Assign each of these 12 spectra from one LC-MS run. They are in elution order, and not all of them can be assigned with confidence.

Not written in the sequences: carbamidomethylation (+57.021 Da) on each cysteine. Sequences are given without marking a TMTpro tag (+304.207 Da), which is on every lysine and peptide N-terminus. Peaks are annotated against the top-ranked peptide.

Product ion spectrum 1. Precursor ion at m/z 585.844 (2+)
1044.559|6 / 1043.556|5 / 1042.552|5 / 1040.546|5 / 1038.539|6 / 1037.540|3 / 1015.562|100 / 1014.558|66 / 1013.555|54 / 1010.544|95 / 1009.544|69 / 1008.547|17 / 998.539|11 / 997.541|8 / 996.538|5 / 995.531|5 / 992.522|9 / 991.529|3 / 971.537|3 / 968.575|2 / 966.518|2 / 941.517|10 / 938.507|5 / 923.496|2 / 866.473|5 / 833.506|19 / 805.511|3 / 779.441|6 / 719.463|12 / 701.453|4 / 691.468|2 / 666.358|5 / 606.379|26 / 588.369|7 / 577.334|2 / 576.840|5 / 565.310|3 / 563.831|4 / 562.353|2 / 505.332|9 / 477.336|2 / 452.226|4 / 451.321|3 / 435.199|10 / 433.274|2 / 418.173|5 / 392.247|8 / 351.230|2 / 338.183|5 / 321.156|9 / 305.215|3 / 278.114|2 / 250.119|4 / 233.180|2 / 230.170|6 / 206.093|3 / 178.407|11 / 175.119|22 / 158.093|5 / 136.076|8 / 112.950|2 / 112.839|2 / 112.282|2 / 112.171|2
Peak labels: 175.119: y1 +R, 338.183: y2 +Y, 452.226: y3 +N, 565.310: y4 +I, 666.358: y5 +T, 779.441: y6 +I, 392.247: b1 +S, 505.332: b2 +I, 606.379: b3 +T, 719.463: b4 +I, 833.506: b5 +N, 158.093: y1-NH3, 321.156: y2-NH3, 435.199: y3-NH3, 588.369: b3-H2O, 701.453: b4-H2O, 477.336: a2, 691.468: a4, 805.511: a5, 576.840: precursor-H2O++, 577.334: precursor-NH3++, 136.076: imm(Y), 305.215: intact tag
Top candidate: SITINYR [confident]
Elemental formula: C46[13C]7H88N12[15N]2O15 | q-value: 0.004 | Taxon: Homo sapiens

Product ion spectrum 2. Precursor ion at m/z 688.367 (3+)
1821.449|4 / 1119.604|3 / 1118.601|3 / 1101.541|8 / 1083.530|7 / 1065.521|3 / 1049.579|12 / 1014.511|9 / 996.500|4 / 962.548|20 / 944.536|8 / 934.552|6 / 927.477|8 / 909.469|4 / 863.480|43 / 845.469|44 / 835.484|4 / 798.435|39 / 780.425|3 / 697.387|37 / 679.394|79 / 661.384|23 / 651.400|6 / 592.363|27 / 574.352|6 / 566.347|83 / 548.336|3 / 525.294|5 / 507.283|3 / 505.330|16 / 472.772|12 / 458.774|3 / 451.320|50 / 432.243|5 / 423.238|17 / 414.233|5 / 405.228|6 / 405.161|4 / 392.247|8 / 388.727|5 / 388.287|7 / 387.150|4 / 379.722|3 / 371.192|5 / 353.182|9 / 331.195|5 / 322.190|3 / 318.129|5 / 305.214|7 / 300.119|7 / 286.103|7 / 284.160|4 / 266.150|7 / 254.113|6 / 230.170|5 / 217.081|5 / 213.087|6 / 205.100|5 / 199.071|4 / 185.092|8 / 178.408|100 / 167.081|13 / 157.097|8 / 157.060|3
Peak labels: 451.320: y1 +K, 566.347: y2 +D, 697.387: y3 +M, 798.435: y4 +T, 927.477: y5 +E, 1014.511: y6 +S, 1101.541: y7 +S, 392.247: b1 +S, 505.330: b2 +I, 592.363: b3 +S, 679.394: b4 +S, 863.480: b6 +PS, 962.548: b7 +V, 1049.579: b8 +S, 548.336: y2-H2O, 780.425: y4-H2O, 909.469: y5-H2O, 996.500: y6-H2O, 1083.530: y7-H2O, 574.352: b3-H2O, 661.384: b4-H2O, 845.469: b6-H2O, 944.536: b7-H2O, 1118.601: b9-H2O, 651.400: a4, 835.484: a6, 934.552: a7, 157.097: int(SP-CO), 167.081: int(SP-H2O), 185.092: int(SP), 199.071: int(SE-H2O), 217.081: int(SE), 266.150: int(PSV-H2O), 284.160: int(PSV), 300.119: int(SET-H2O), 318.129: int(SET), 371.192: int(SPSV), 405.161: int(SSET), 305.214: intact tag, 1119.604: b9-H2O iso1
Top candidate: SISSPSVSSETMDK [confident]
Elemental formula: C74[13C]14H149N17[15N]4O32S | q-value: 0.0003 | Taxon: Homo sapiens

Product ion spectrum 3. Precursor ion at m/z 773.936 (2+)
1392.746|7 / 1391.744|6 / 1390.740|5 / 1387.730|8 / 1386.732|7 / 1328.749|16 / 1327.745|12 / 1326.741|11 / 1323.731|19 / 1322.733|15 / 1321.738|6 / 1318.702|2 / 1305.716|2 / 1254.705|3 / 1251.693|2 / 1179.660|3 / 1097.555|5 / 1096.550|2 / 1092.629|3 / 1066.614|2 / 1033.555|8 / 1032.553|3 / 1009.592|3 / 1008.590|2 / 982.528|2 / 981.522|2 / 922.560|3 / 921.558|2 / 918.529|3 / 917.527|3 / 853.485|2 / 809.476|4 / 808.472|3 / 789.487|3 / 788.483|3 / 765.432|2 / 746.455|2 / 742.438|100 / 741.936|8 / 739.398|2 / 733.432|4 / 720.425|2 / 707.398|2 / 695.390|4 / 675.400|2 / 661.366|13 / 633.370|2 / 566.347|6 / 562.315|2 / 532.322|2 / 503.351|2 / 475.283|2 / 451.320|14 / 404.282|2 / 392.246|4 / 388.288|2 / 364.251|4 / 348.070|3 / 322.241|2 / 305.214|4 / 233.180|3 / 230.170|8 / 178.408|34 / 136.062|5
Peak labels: 451.320: y1 +K, 566.347: y2 +D, 695.390: y3 +E, 808.472: y4 +L, 921.558: y5 +L, 1008.590: y6 +S, 392.246: b1 +S, 739.398: b4 +M[Oxidation]SL, 981.522: b6 +LE, 1096.550: b7 +D, 475.283: b2-CH4SO, 562.315: b3-CH4SO, 675.400: b4-CH4SO, 788.483: b5-CH4SO, 917.527: b6-CH4SO, 1032.553: b7-CH4SO, 364.251: a1, 741.936: precursor-CH4SO++, 305.214: intact tag
Top candidate: SM[Oxidation]SLLEDK [probable]
Elemental formula: C54[13C]14H117N11[15N]4O22S | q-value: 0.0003 | Taxon: Homo sapiens

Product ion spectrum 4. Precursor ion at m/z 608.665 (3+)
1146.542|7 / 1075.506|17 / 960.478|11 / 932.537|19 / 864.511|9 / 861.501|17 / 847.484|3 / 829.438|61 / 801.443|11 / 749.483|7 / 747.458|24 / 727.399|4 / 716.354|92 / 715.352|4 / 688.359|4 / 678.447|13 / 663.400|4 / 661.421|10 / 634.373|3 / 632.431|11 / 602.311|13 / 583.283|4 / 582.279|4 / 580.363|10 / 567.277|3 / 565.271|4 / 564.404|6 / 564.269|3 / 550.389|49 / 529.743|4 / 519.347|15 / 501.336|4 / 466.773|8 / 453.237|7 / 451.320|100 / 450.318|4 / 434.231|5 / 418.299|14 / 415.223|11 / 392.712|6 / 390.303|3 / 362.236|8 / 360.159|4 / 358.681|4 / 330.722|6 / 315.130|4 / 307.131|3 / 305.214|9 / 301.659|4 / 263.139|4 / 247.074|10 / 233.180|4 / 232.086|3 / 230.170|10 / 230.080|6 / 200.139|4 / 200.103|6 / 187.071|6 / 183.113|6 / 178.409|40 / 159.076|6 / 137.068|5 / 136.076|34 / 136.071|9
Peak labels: 451.320: y1 +K, 550.389: y2 +V, 678.447: y3 +Q, 749.483: y4 +A, 864.511: y5 +D, 362.236: b1 +G, 602.311: b3 +E[Dehydrated]E, 716.354: b4 +N, 829.438: b5 +L, 960.478: b6 +M, 1075.506: b7 +D, 1146.542: b8 +A, 661.421: y3-NH3, 847.484: y5-NH3, 688.359: a4, 801.443: a5, 159.076: int(DA-CO), 187.071: int(DA), 200.103: int(AQ), 247.074: int(MD), 315.130: int(DAQ), 360.159: int(LMD), 305.214: intact tag
Top candidate: GE[Dehydrated]ENLMDAQVK [possible]; alternatively GEE[Dehydrated]NLMDAQVK [possible]
Too few site-determining ions to place the modification firmly.
Taxon: Homo sapiens

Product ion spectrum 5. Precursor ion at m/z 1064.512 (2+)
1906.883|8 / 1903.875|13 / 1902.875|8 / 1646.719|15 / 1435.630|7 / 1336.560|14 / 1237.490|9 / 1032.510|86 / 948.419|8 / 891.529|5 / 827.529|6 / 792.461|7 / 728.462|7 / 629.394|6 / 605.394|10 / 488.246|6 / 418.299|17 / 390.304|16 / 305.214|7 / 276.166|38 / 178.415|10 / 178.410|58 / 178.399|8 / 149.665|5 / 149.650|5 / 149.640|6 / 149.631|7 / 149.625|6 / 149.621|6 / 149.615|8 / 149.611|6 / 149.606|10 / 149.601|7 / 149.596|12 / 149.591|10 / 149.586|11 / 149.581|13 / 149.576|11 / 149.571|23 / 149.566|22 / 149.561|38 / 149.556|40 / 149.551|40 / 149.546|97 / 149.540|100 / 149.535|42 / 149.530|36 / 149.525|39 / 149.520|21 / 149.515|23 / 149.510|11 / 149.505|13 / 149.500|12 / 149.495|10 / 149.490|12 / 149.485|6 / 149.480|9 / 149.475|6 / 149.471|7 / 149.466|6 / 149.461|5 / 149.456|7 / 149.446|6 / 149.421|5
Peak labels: 276.166: y2 +TR, 488.246: y4 +PD, 948.419: y8, 1237.490: y10 +CE, 1336.560: y11 +V, 1435.630: y12 +V, 418.299: b1 +I, 792.461: b4 +M[Oxidation]QV, 891.529: b5 +V, 1646.719: y14-CH4SO, 629.394: b3-CH4SO, 728.462: b4-CH4SO, 827.529: b5-CH4SO, 390.304: a1, 1032.510: precursor-CH4SO++, 305.214: intact tag
Top candidate: IM[Oxidation]QVVCEATQCPDTR [probable]
Elemental formula: C80[13C]7H147N23[15N]2O30S3 | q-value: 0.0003 | Taxon: Homo sapiens

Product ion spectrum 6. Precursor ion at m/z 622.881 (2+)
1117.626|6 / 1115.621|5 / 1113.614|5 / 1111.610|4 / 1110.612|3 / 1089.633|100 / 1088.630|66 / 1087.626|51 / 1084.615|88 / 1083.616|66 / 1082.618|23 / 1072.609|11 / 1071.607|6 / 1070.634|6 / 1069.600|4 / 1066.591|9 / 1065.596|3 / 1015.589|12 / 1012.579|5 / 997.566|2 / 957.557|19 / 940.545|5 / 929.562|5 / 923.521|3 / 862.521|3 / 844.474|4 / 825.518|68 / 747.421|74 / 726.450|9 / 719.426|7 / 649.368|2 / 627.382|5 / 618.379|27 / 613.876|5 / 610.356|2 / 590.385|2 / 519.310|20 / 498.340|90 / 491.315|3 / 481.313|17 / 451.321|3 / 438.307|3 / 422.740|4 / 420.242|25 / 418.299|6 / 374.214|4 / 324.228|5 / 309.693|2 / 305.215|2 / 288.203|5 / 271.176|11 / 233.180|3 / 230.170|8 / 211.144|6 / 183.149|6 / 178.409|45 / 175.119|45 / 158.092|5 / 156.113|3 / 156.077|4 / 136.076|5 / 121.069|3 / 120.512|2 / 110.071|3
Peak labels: 175.119: y1 +R, 288.203: y2 +L, 498.340: y4 +PL, 627.382: y5 +E, 726.450: y6 +V, 825.518: y7 +V, 420.242: b1 +D, 519.310: b2 +V, 618.379: b3 +V, 747.421: b4 +E, 844.474: b5 +P, 957.557: b6 +L, 1070.634: b7 +L, 158.092: y1-NH3, 271.176: y2-NH3, 481.313: y4-NH3, 610.356: y5-NH3, 491.315: a2, 590.385: a3, 719.426: a4, 929.562: a6, 613.876: precursor-H2O++, 183.149: int(PL-CO), 211.144: int(PL), 324.228: int(PLL), 305.215: intact tag
Top candidate: DVVEPLLR [confident]
Elemental formula: C50[13C]7H98N12[15N]2O16 | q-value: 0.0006 | Taxon: Homo sapiens

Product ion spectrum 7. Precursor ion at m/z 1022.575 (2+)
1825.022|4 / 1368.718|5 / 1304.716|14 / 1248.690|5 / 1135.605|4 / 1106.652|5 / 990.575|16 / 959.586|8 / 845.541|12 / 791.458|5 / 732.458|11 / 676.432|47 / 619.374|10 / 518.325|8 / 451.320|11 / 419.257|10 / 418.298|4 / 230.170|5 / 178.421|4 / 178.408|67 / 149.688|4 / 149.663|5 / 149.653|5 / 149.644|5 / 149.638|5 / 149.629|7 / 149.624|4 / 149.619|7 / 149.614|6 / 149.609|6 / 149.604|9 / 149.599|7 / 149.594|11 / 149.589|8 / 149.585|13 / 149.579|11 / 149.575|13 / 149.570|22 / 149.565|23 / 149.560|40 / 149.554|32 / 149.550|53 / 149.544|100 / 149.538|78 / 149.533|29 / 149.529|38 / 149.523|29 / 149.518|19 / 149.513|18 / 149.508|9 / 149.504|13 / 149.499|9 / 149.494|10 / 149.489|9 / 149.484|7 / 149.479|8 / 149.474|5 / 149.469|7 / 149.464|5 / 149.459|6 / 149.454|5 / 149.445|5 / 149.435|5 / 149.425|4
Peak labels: 451.320: y1 +K, 676.432: y3 +PQ, 791.458: y4 +D, 419.257: b1 +N, 518.325: b2 +V, 619.374: b3 +T, 732.458: b4 +L, 845.541: b5 +L, 959.586: b6 +N, 1106.652: b7 +F, 1368.718: b9 +M[Oxidation]D, 1135.605: y7-CH4SO, 1248.690: y8-CH4SO, 1304.716: b9-CH4SO, 990.575: precursor-CH4SO++
Top candidate: NVTLLNFM[Oxidation]DPQK [probable]
Elemental formula: C79[13C]14H152N18[15N]4O26S | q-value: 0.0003 | Taxon: Homo sapiens

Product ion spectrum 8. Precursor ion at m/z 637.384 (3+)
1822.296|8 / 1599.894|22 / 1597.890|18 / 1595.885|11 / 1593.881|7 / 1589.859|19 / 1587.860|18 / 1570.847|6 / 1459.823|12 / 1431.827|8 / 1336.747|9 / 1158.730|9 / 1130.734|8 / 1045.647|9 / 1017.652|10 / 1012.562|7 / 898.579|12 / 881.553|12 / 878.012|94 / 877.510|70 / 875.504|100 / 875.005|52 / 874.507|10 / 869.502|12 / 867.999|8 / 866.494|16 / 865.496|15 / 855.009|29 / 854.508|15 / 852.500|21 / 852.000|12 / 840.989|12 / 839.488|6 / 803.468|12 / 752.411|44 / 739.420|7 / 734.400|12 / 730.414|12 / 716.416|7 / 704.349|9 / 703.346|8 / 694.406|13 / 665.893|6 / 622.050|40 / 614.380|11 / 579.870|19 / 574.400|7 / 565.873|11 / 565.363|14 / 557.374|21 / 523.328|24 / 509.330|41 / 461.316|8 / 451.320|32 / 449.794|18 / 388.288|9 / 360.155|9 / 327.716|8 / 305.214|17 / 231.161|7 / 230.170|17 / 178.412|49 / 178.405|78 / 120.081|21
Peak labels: 451.320: y1 +K, 752.411: y4 +S[Formyl]GE, 865.496: y5 +L, 1012.562: y6 +F, 1336.747: y9 +PLN, 461.316: b1 +R, 231.161: b1++, 574.400: b2 +L, 898.579: b5 +PLN, 449.794: b5++, 1045.647: b6 +F, 523.328: b6++, 1158.730: b7 +L, 579.870: b7++, 665.893: b9++ +S[Formyl]G, 1459.823: b10 +E, 730.414: b10++, 734.400: y4-H2O, 1431.827: y10-H2O, 716.416: y10-H2O++, 557.374: b2-NH3, 327.716: b3-NH3++, 881.553: b5-NH3, 1017.652: a6, 1130.734: a7, 120.081: imm(F), 305.214: intact tag, 866.494: y5 iso1
Top candidate: RLPLNFLS[Formyl]GEK [probable]
Elemental formula: C75[13C]14H146N18[15N]4O23 | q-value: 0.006 | Taxon: Homo sapiens

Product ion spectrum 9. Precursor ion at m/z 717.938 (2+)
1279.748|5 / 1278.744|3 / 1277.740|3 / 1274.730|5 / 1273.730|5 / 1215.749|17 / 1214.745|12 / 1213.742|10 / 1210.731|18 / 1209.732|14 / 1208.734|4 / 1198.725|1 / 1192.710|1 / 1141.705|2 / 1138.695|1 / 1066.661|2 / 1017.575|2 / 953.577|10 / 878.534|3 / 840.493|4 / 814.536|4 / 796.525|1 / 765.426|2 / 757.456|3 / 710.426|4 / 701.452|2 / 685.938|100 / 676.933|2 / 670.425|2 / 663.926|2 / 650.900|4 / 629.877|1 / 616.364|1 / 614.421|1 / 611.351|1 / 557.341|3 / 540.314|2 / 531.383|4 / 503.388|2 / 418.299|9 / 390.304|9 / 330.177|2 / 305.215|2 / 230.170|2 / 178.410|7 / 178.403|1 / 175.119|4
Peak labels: 175.119: y1 +R, 557.341: y5, 670.425: y6 +L, 757.456: y7 +S, 1017.575: y9 +LM[Oxidation], 418.299: b1 +I, 531.383: b2 +L, 878.534: b5 +M[Oxidation]SL, 330.177: y3-NH3, 540.314: y5-NH3, 840.493: y8-CH4SO, 953.577: y9-CH4SO, 614.421: b3-CH4SO, 701.452: b4-CH4SO, 814.536: b5-CH4SO, 390.304: a1, 503.388: a2, 685.938: precursor-CH4SO++, 305.215: intact tag
Top candidate: ILM[Oxidation]SLPLTAR [probable]
Elemental formula: C58[13C]7H116N14[15N]2O17S | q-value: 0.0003 | Taxon: Homo sapiens

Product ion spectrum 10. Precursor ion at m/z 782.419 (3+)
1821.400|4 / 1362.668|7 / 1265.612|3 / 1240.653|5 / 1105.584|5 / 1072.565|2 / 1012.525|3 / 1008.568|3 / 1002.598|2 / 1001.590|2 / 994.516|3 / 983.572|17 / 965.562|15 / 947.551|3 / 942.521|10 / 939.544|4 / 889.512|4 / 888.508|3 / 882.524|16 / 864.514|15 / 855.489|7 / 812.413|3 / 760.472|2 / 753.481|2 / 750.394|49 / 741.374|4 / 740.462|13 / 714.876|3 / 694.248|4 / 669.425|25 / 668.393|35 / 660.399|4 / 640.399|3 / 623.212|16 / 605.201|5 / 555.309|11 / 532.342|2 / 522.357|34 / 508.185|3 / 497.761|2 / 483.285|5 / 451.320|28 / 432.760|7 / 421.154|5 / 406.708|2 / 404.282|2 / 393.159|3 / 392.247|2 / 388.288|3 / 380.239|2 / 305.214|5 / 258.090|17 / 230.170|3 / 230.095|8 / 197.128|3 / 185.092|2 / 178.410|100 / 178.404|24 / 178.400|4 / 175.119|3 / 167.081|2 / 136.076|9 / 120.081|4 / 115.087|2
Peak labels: 451.320: y1 +K, 522.357: y2 +A, 669.425: y3 +F, 740.462: y4 +A, 855.489: y5 +D, 942.521: y6 +S, 1105.584: y7 +Y, 1265.612: y8 +C, 1362.668: y9 +P, 392.247: b1 +S, 555.309: b2 +Y, 668.393: b3 +L, 882.524: b5 +IT, 983.572: b6 +T, 1240.653: b8 +PC, 864.514: b5-H2O, 965.562: b6-H2O, 640.399: a3, 230.095: int(PC-CO), 258.090: int(PC), 421.154: int(PCY), 508.185: int(PCYS), 623.212: int(PCYSD), 694.248: int(PCYSDA), 120.081: imm(F), 136.076: imm(Y), 305.214: intact tag
Top candidate: SYLITTPCYSDAFAK [confident]
Elemental formula: C95[13C]14H167N19[15N]4O31S | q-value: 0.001 | Taxon: Homo sapiens

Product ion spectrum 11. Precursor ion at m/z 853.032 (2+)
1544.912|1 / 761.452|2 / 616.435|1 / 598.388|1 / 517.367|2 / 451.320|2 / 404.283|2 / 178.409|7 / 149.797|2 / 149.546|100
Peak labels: 451.320: y1 +K, 598.388: y2 +F, 761.452: y3 +Y, 404.283: b1 +V, 517.367: b2 +L, 616.435: b3 +V
Top candidate: VLVNTIYFK [probable]
Elemental formula: C70[13C]14H135N13[15N]4O19 | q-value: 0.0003

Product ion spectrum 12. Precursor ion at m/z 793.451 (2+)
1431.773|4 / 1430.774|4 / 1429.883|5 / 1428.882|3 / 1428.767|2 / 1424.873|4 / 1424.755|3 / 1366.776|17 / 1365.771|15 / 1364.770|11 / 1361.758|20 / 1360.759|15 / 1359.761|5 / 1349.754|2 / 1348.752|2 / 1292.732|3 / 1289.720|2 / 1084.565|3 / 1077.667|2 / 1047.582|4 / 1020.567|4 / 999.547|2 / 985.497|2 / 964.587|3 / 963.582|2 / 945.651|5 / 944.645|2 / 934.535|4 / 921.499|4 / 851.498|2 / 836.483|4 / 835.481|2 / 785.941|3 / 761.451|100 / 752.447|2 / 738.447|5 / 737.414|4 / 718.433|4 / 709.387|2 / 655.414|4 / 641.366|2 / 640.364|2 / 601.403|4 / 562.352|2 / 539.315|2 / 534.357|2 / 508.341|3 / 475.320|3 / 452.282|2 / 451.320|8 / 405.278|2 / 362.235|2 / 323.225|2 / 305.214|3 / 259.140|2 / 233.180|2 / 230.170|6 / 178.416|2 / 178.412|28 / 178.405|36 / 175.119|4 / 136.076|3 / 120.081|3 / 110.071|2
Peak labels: 175.119: y1 +R, 601.403: y5, 362.235: b1 +G, 475.320: b2 +L, 562.352: b3 +S, 709.387: b4 +M[Oxidation], 985.497: b6 +FE, 1084.565: b7 +V, 259.140: y2-NH3, 1047.582: y9-CH4SO, 921.499: b6-CH4SO, 1020.567: b7-CH4SO, 1292.732: b9-H2O, 534.357: a3, 761.451: precursor-CH4SO++, 120.081: imm(F), 305.214: intact tag
Top candidate: GLSM[Oxidation]FEVILTR [probable]
Elemental formula: C65[13C]7H121N15[15N]2O20S | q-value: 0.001

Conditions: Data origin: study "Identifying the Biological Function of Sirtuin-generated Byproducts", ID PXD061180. Taxon: Homo sapiens. Recorded for this sample: strain: HCT116; material: cell lysate; extract: soluble fraction after 48-58 °C heat gradient; multiplexed treatments: water control, O-acetyl-ADP-ribose, ADP-ribose, nicotinamide, NAD, AMP (1 mM each). Protein cleavage by trypsin. Instrument: Orbitrap Fusion Lumos; fragmentation: HCD.